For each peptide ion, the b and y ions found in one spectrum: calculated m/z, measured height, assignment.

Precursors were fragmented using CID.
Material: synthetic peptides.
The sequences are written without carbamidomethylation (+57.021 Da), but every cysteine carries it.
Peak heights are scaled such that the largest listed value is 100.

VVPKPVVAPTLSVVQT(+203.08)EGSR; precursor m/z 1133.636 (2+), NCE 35
424.292 2 b4
521.345 8 b5
620.413 1 b6
719.481 3 b7
752.342 1 y5
790.519 9 b8
880.401 2 y6
921.994 2 y16(2+)
979.469 3 y7
1034.568 100 y18(2+)
1078.537 1 y8
1084.102 1 y19(2+)
1101.703 2 b11
1165.570 5 y9
1188.735 2 b12
1278.654 1 y10
1379.701 1 y11
1476.754 43 y12
1547.791 23 y13
1646.859 8 y14
1745.928 2 y15
1842.981 33 y16

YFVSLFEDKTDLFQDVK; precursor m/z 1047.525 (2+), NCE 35
311.139 12 b2
361.208 17 y3
410.207 10 b3
483.251 1 y8(2+)
489.267 9 y4
497.239 6 b4
547.298 11 y9(2+)
565.282 7 b9(2+)
604.812 5 y10(2+)
610.324 17 b5
636.335 30 y5
669.333 5 y11(2+)
673.319 7 b11(2+)
729.861 4 b12(2+)
742.867 8 y12(2+)
749.419 76 y6
757.392 17 b6
799.409 10 y13(2+)
803.395 11 b13(2+)
842.925 50 y14(2+)
864.446 36 y7
867.425 7 b14(2+)
886.435 11 b7
892.459 48 y15(2+)
924.938 6 b15(2+)
965.494 73 y8
974.472 15 b16(2+)
1001.461 35 b8
1093.589 100 y9
1129.556 14 b9
1208.616 69 y10
1230.604 21 b10
1337.658 66 y11
1345.631 69 b11
1458.715 41 b12
1484.727 89 y12
1597.811 12 y13
1605.784 27 b13
1684.843 18 y14
1733.842 14 b14
1783.911 6 y15
1848.869 56 b15
1930.980 7 y16
1947.938 5 b16

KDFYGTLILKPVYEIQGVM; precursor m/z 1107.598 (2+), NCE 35
434.207 2 y4
547.291 2 y5
554.261 2 b4
611.282 1 b5
676.333 1 y6
695.394 2 y12(2+)
712.330 4 b6
769.935 1 b13(2+)
825.414 13 b7
834.456 2 b14(2+)
839.397 3 y7
890.998 4 b15(2+)
912.502 3 y16(2+)
938.465 26 y8
955.027 22 b16(2+)
983.538 14 b17(2+)
986.037 1 y17(2+)
1033.072 100 b18(2+)
1035.518 18 y9
1043.550 6 y18(2+)
1051.582 39 b9
1163.613 15 y10
1179.677 29 b10
1276.697 12 y11
1375.798 8 b12
1389.781 7 y12
1502.865 2 y13
1538.862 4 b13
1660.934 2 y15
1667.904 5 b14
1780.988 8 b15
1823.998 2 y16

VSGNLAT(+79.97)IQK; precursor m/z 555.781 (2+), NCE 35
187.108 6 b2
244.129 2 b3
275.171 5 y2
358.172 5 b4
388.255 6 y3
434.220 6 y7(2+)
462.731 8 y8(2+)
471.256 24 b5
506.247 100 y9(2+)
542.293 24 b6
569.269 16 y4
640.307 39 y5
723.307 1 b7
753.391 12 y6
836.391 2 b8
867.434 21 y7
924.455 22 y8
964.450 4 b9
1011.487 7 y9

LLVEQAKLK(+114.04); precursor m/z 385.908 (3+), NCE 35
227.175 35 b2
261.156 4 y1
326.244 2 b3
351.219 7 y5(2+)
374.240 5 y2
415.740 4 y6(2+)
465.274 100 y7(2+)
502.335 3 y3
521.816 31 y8(2+)
573.372 5 y4
701.430 9 y5

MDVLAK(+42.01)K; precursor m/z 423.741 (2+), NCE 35
147.113 6 y1
247.075 60 b2
300.708 4 y5(2+)
317.218 10 y2
346.143 52 b3
350.689 6 b6(2+)
358.221 2 y6(2+)
388.255 58 y3
459.227 15 b4
501.340 81 y4
530.264 4 b5
600.408 100 y5
700.370 8 b6
715.435 48 y6

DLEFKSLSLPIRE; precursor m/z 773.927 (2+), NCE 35
229.118 4 b2
304.162 3 y2
358.161 15 b3
360.682 1 b6(2+)
417.246 2 y3
505.229 9 b4
514.298 55 y4
517.282 1 b9(2+)
521.816 10 y9(2+)
595.351 16 y10(2+)
627.382 24 y5
633.324 4 b5
659.872 6 y11(2+)
700.401 26 b12(2+)
714.414 44 y6
716.414 47 y12(2+)
720.356 12 b6
827.499 29 y7
833.440 8 b7
914.531 100 y8
920.472 5 b8
1033.556 12 b9
1042.625 25 y9
1130.609 1 b10
1189.694 11 y10
1318.737 2 y11

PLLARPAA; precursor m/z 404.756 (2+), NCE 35
211.144 33 b2
258.145 4 y3
276.187 3 b5(2+)
299.687 1 y6(2+)
324.228 11 b3
324.713 5 b6(2+)
356.229 2 y7(2+)
360.232 12 b7(2+)
395.265 10 b4
414.246 5 y4
485.283 23 y5
551.366 4 b5
598.367 100 y6
711.451 10 y7

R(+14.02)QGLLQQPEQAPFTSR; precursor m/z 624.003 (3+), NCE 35
262.151 2 y2
291.690 2 b5(2+)
299.183 1 b2
304.164 6 y5(2+)
339.682 1 y6(2+)
356.204 7 b3
363.199 3 y3
403.711 2 y7(2+)
419.748 33 b7(2+)
468.275 3 b8(2+)
469.288 9 b4
510.267 3 y4
516.759 100 y9(2+)
532.796 16 b9(2+)
580.788 15 y10(2+)
582.372 12 b5
596.825 28 b10(2+)
607.320 37 y5
632.344 23 b11(2+)
644.818 3 y11(2+)
678.357 15 y6
680.870 1 b12(2+)
701.360 2 y12(2+)
710.431 13 b6
754.404 3 b13(2+)
804.928 5 b14(2+)
806.416 14 y7
838.489 47 b7
935.458 3 y8
1032.511 40 y9
1064.585 2 b9
1160.569 2 y10
1263.680 2 b11

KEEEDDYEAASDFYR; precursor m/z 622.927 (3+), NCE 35
243.129 1 y3(2+)
258.145 2 b2
300.642 1 y4(2+)
338.182 15 y2
344.158 4 y5(2+)
379.677 12 y6(2+)
387.187 4 b3
415.196 13 y7(2+)
455.177 7 b7(2+)
479.717 6 y8(2+)
485.251 23 y3
516.230 9 b4
519.699 48 b8(2+)
555.217 81 b9(2+)
561.249 6 y9(2+)
590.736 68 b10(2+)
600.278 53 y4
631.257 6 b5
634.252 27 b11(2+)
676.276 4 y11(2+)
687.310 100 y5
691.765 37 b12(2+)
740.797 34 y12(2+)
746.284 28 b6
758.347 44 y6
765.299 15 b13(2+)
805.318 6 y13(2+)
829.384 24 y7
846.831 15 b14(2+)
869.839 14 y14(2+)
909.347 16 b7
958.427 5 y8
1038.390 33 b8
1109.427 14 b9
1180.464 2 b10